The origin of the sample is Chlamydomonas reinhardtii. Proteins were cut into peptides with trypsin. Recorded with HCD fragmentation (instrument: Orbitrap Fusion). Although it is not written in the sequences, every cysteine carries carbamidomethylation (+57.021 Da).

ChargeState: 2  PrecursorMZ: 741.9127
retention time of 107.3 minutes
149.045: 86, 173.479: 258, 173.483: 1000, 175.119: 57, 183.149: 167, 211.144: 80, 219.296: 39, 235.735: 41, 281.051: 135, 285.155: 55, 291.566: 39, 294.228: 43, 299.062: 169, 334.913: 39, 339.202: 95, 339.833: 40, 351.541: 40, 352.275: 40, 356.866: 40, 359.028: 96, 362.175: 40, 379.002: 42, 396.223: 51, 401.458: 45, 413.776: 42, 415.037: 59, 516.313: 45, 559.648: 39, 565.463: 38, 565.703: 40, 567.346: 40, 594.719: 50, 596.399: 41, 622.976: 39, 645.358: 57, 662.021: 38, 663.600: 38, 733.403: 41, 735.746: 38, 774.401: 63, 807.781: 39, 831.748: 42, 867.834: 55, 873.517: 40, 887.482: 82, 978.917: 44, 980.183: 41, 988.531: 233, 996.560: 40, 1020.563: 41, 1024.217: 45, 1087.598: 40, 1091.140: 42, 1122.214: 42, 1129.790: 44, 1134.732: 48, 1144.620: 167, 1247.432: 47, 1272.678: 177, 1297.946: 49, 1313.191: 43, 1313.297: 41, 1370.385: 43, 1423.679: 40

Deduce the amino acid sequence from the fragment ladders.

Precursor at m/z 741.9127 and 2+, hence neutral mass 1481.811 Da.

Reading the y ions from the C-terminus, with water plus a proton (19.018) as the start:
y1 175.119: +156.101 = R
y? 516.313: +341.194 = a gap, not read here
y? 645.358: +129.045 = E
y? 774.401: +129.043 = E
y? 887.482: +113.081 = L/I
y? 988.531: +101.049 = T
y? 1087.598: +99.067 = V
y? 1144.620: +57.022 = G
y? 1272.678: +128.058 = Q
Gap between the last y ion and the whole peptide (MH+): 210.14 = perhaps L/I + P (order unknown)

b ladder, read from the N-terminal end, beginning with a proton (1.007):
b2 211.144: +210.137 = perhaps L/I + P (order unknown)
b3 339.202: +128.058 = Q
b4 396.223: +57.021 = G

Putting the steps together: <210.137>QGVTLEE<341.194>R. This is not a full sequence. I and L are not distinguished.

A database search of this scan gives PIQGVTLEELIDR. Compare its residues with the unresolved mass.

The gap of 210.137 is PI, calculated 210.137.
The gap of 341.194 is LID, calculated 341.195.
Its calculated mass is 1481.809 Da, and the precursor gives 1481.811.

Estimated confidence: very strong
What each peak is: y(1) 175.12, y(4) 516.31, y(5) 645.36, y(6) 774.40, y(7) 887.48, y(8) 988.53, y(9) 1087.60, y(10) 1144.62, y(11) 1272.68, b(2) 211.14, b(3) 339.20, b(4) 396.22, a(2) 183.15, parent-NH3²⁺ 733.40, internal QGV 285.16